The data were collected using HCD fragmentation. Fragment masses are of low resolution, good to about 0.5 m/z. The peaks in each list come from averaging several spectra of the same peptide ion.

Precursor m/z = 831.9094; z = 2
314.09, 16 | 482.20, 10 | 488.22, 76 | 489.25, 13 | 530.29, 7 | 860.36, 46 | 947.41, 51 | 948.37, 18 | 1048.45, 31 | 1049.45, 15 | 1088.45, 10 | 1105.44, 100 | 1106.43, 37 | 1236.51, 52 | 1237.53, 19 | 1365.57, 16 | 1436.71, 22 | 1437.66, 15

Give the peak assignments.
488.22 = y4 | 860.36 = y8 | 947.41 = y9 | 1048.45 = y10 | 1105.44 = y11 | 1236.51 = y12 | 1365.57 = y13 | 1436.71 = y14 | 1088.45 = y11-NH3 | 530.29 = a5 | 489.25 = y4 iso1 | 948.37 = y9 iso1 | 1049.45 = y10 iso1 | 1106.43 = y11 iso1 | 1237.53 = y12 iso1 | 1437.66 = y14 iso1

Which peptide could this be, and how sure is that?
LLAEMGTSGSLDGQQR
Certainty: 99%

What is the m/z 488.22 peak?
The peak at m/z 488.22 comes from y4, that is, the last 4 residues (GQQR), charge 1+.

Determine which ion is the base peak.
The ion y11 gives the peak at m/z 1105.44; it corresponds to the last 11 residues (GTSGSLDGQQR), charge 1+.

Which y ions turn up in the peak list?
y4, y8, y9, y10, y11, y12, y13 and y14.